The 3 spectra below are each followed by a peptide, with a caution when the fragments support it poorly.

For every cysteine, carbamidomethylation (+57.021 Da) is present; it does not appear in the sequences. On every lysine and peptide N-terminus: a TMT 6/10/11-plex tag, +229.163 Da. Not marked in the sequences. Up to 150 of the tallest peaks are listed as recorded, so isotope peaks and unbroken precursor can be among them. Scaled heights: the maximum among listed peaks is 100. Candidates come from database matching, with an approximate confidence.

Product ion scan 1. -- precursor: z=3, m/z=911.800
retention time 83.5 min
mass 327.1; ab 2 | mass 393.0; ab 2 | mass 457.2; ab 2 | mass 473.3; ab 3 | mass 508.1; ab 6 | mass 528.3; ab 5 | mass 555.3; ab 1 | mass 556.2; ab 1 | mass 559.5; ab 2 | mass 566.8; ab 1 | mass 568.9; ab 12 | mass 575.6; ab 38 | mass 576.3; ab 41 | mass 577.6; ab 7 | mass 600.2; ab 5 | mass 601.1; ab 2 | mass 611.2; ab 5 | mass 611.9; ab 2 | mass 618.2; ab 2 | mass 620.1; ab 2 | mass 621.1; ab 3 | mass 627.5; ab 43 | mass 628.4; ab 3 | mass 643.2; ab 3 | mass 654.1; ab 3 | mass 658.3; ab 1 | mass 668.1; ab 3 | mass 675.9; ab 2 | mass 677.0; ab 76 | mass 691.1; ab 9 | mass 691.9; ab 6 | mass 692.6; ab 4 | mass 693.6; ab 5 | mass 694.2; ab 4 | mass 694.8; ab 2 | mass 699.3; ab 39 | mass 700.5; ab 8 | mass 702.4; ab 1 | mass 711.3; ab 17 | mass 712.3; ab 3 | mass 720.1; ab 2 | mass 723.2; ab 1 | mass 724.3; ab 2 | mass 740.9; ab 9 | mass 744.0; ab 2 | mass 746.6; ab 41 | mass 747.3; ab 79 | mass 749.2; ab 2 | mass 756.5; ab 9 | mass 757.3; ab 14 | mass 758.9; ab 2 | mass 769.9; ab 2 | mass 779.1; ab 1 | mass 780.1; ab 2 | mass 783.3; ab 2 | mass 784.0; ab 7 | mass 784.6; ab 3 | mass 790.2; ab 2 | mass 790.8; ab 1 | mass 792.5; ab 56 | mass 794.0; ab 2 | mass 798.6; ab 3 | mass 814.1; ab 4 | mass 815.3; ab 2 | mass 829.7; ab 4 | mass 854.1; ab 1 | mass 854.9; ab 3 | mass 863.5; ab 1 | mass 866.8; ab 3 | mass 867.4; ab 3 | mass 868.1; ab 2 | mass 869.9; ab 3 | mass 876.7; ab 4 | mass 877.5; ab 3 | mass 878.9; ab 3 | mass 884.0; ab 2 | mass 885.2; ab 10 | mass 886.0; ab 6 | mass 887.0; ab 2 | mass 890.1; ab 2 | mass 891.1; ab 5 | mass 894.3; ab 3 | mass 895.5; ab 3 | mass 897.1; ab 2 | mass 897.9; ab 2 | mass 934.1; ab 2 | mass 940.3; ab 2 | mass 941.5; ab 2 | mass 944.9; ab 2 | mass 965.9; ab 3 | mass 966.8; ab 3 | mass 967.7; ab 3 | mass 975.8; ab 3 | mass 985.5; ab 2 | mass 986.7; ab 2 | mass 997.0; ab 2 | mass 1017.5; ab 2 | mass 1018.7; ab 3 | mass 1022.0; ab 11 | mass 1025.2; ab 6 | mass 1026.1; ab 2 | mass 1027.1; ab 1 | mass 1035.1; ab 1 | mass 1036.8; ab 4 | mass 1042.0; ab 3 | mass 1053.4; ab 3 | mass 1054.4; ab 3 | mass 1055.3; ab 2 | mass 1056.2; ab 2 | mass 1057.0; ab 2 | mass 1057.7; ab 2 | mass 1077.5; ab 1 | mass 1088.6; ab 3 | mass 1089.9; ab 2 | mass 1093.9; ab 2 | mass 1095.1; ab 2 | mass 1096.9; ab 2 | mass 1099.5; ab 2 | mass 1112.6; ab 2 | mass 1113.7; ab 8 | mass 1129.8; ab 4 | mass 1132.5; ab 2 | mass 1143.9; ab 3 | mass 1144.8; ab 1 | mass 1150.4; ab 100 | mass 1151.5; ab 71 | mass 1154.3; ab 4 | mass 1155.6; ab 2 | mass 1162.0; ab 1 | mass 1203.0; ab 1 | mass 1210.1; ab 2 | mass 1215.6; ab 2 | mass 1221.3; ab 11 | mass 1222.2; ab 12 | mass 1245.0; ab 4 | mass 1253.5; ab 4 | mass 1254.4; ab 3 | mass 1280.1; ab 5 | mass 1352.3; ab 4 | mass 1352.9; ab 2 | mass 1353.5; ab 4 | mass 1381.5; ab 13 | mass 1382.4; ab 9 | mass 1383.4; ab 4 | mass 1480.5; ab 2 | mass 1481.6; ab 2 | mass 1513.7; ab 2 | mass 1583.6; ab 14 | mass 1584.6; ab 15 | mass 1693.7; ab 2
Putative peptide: NAANVPAGTEVVCAPPTAYIDFAR (near certain)
Modifications: only the fixed ones | Elemental formula: C118[13C]4H190N31[15N]O37S | Monoisotopic mass: 2732.3795 Da | Explained intensity: 52% | Bond coverage: 13 of 23 | Neutral mass: 2732.378 Da | Cleavage: one end was not made by the enzyme
What each peak is:
- 508.1: y4
- 621.1: y5
- 1053.4: y9
- 1150.4: y10
- 575.6: y10 2+
- 1221.3: y11
- 611.2: y11 2+
- 1381.5: y12
- 691.1: y12 2+
- 1480.5: y13
- 740.9: y13 2+
- 790.2: y14 2+
- 854.9: y15 2+
- 600.2: b4
- 699.3: b5
- 867.4: b7
- 1253.5: b11
- 627.5: b11 2+
- 677.0: b12 2+
- 757.3: b13 2+
- 1583.6: b14
- 792.5: b14 2+
- 1057.0: b19 2+
- 1280.1: b23 2+
- 601.1: b4 13C
- 1151.5: y10 13C
- 1254.4: b11 13C
- 1382.4: y12 13C
- 1481.6: y13 13C
- 1584.6: b14 13C

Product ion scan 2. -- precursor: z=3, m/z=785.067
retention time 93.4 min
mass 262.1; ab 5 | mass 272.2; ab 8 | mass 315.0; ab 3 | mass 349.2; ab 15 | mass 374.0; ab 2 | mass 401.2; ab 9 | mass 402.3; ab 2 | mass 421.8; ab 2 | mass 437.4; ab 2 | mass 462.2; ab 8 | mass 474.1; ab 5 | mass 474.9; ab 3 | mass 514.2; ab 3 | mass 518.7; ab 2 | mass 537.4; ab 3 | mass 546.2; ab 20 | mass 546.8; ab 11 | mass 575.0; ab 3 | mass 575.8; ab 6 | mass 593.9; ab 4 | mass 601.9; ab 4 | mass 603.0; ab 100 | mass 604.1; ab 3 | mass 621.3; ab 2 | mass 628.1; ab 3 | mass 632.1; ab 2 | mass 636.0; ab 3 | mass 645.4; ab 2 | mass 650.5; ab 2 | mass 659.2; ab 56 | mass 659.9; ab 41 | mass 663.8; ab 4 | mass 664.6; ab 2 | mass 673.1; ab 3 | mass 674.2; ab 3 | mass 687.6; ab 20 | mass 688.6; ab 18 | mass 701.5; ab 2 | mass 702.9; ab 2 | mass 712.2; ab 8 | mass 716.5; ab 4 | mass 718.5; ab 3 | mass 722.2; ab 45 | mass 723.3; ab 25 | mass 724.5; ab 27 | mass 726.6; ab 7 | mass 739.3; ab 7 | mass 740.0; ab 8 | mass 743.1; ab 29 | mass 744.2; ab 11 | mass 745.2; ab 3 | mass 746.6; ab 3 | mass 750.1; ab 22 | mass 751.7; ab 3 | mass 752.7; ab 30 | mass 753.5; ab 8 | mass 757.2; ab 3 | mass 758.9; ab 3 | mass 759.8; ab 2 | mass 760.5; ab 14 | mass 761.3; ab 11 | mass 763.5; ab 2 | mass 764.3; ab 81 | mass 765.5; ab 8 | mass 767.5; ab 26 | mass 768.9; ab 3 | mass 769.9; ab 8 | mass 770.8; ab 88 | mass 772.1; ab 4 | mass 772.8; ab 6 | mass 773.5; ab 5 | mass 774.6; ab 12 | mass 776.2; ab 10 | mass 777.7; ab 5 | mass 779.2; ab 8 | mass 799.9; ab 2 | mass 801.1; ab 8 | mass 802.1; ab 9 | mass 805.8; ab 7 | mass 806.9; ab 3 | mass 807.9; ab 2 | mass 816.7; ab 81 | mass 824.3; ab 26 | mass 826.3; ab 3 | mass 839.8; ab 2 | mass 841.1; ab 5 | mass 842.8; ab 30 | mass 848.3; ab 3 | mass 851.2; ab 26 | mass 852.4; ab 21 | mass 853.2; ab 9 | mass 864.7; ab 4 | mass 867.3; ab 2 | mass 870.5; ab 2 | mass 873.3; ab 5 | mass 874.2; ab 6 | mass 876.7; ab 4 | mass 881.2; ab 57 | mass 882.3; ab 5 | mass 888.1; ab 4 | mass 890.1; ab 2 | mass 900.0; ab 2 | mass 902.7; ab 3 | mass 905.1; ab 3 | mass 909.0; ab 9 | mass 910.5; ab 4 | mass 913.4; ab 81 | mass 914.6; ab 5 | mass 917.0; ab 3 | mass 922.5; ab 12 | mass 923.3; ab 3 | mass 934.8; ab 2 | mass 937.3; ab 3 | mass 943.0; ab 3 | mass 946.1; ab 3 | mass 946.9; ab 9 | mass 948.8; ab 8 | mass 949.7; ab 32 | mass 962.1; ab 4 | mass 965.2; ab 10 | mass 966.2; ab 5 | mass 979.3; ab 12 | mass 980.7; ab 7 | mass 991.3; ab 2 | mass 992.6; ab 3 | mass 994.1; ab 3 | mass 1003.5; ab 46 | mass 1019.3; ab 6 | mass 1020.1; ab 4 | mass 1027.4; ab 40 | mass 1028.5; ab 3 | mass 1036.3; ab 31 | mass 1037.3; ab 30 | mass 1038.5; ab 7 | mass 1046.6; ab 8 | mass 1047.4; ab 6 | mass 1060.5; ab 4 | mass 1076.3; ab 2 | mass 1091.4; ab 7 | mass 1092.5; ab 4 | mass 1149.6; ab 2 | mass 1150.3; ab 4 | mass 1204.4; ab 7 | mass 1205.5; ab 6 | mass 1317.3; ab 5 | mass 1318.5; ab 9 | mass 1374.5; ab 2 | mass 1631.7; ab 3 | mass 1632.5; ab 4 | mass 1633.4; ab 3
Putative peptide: DASVAEAW[Dioxidation]LLGQEPYLSSR (toss-up)
Neutral mass: 2352.179 Da
What each peak is:
- 349.2: y3
- 462.2: y4
- 722.2: y6
- 851.2: y7
- 979.3: y8
- 1036.3: y9
- 776.2: y13 2+
- 673.1: b5
- 802.1: b6
- 873.3: b7
- 1091.4: b8
- 546.2: b8 2+
- 1204.4: b9
- 603.0: b9 2+
- 659.2: b10 2+
- 1374.5: b11
- 687.6: b11 2+
- 1631.7: b13
- 816.7: b13 2+
- 946.9: b15 2+
- 1003.5: b16 2+
- 779.2: precursor-H2O 3+
- 723.3: y6 13C
- 1092.5: b8 13C
- 1205.5: b9 13C

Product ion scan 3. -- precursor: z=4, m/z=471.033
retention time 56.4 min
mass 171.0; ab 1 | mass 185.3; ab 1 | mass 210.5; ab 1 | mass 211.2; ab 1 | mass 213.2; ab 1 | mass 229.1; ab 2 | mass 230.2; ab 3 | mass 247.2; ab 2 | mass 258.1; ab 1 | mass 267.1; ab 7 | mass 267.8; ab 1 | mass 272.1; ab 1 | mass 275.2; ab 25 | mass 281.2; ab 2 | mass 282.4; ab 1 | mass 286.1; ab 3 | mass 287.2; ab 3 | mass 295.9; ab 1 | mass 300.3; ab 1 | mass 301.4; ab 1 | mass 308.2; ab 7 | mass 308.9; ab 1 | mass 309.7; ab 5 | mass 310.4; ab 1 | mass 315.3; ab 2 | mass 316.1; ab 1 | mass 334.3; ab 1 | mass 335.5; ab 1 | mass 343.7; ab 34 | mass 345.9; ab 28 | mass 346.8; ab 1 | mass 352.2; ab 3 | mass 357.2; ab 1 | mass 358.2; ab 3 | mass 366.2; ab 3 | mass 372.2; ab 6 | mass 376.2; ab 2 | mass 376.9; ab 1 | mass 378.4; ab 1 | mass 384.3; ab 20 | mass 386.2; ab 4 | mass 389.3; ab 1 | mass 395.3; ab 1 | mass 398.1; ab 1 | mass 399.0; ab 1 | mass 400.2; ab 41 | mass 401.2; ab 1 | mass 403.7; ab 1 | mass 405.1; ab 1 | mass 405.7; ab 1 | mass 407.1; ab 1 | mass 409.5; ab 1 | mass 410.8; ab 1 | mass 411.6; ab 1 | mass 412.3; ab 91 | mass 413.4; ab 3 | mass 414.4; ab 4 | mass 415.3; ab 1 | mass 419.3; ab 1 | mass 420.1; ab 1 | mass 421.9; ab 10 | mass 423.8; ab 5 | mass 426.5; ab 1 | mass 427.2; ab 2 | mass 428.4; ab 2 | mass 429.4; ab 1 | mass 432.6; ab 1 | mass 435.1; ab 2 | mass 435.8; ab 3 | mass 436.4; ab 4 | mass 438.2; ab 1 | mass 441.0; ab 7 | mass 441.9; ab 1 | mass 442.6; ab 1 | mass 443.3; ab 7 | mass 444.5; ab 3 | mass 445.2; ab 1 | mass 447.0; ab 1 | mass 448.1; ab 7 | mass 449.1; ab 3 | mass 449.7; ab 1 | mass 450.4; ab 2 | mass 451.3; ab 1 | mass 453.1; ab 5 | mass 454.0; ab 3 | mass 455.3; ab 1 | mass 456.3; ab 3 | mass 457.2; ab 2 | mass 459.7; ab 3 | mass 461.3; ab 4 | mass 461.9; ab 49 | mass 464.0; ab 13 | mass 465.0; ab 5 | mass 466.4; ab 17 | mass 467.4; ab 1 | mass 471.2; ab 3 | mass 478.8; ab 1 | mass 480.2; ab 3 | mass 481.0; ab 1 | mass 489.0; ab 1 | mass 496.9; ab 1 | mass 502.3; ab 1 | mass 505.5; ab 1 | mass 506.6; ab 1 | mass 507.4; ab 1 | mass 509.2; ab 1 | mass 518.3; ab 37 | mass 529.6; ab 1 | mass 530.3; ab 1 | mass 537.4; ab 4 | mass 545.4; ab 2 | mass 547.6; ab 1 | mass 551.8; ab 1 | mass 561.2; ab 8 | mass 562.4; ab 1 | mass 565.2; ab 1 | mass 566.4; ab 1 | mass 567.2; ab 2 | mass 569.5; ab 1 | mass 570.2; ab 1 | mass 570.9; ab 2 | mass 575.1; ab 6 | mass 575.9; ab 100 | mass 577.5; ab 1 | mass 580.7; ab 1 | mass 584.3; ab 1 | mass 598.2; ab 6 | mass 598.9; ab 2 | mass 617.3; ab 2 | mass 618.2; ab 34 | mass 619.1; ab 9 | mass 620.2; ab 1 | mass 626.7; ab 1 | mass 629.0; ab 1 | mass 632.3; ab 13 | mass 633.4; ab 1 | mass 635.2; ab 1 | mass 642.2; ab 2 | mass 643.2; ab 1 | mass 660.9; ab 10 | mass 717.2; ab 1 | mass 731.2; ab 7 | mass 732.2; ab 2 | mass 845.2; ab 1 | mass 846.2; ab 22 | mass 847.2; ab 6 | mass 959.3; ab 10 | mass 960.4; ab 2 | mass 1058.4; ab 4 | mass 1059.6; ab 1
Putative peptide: W[Dioxidation]IGLDLVHGKPR (very likely)
Modifications: dioxidation on W1 | Elemental formula: C81[13C]8H143N21[15N]2O21 | Monoisotopic mass: 1880.1038 Da | Explained intensity: 65% | Bond coverage: 8 of 11 | Neutral mass: 1880.103 Da
What each peak is:
- 343.7: y4 2+
- 412.3: y5 2+
- 461.9: y6 2+
- 518.3: y7 2+
- 345.9: y7 3+
- 575.9: y8 2+
- 384.3: y8 3+
- 632.3: y9 2+
- 421.9: y9 3+
- 660.9: y10 2+
- 448.1: b1
- 561.2: b2
- 618.2: b3
- 731.2: b4
- 846.2: b5
- 959.3: b6
- 480.2: b6 2+
- 1058.4: b7
- 598.2: b8 2+
- 466.4: precursor-H2O 4+
- 449.1: b1 13C
- 562.4: b2 13C
- 619.1: b3 13C
- 732.2: b4 13C
- 847.2: b5 13C
- 960.4: b6 13C
- 1059.6: b7 13C

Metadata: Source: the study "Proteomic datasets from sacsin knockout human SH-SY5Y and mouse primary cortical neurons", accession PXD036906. Organism: Mus musculus. Enzyme: trypsin. Peptide fragmentation: CID. Expect fragment mass errors of up to 0.5 m/z.